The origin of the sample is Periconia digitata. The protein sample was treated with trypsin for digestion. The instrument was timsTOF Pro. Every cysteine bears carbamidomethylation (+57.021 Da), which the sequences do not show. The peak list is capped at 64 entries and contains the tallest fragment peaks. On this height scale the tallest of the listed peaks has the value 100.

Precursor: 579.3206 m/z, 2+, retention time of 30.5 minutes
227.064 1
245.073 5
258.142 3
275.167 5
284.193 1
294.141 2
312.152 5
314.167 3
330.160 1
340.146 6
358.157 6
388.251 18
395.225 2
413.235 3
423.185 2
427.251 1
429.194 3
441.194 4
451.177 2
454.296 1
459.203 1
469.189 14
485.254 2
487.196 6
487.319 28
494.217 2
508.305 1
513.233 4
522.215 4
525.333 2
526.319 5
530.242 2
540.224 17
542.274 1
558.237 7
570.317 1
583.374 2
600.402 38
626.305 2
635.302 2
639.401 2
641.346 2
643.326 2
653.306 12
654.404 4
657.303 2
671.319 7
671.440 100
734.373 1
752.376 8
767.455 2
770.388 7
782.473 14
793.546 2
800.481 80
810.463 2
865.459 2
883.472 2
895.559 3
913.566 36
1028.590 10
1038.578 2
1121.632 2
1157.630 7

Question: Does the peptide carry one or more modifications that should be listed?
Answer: Modifications to report: none.

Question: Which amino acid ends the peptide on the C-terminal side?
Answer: Lysine, i.e. K.

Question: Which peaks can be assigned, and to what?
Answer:
ion	m/z
b2-H2O	227.064
b2	245.073
y2-NH3	258.142
y2	275.167
internal-ALV	284.193
internal-LEA	314.167
a3	330.160
b3-H2O	340.146
b3	358.157
y3	388.251
internal-EALV	413.235
internal-LEAL	427.251
internal-DLEA	429.194
internal-LVIQ	454.296
a4	459.203
b4-H2O	469.189
b4	487.196
y4	487.319
a5	530.242
b5-H2O	540.224
b5	558.237
p-H2O^2+	570.317
y5-NH3	583.374
y5	600.402
a6	643.326
b6-H2O	653.306
y6-NH3	654.404
b6	671.319
y6	671.440
b7-H2O	752.376
b7	770.388
y7-H2O	782.473
y7	800.481
b8-H2O	865.459
b8	883.472
y8-H2O	895.559
y8	913.566
y9	1028.590
p	1157.630

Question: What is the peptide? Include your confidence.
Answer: EDLEALVIQK
How sure: 99%
Runners-up: none

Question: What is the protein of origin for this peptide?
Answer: Cytochrome b-c1 complex subunit 7 (PDIGIT_LOCUS11425, A0A9W4UP93), residues 113 to 122.

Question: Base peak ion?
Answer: The m/z 671.440 peak is y6, meaning the last 6 residues (ALVIQK), charge 1+.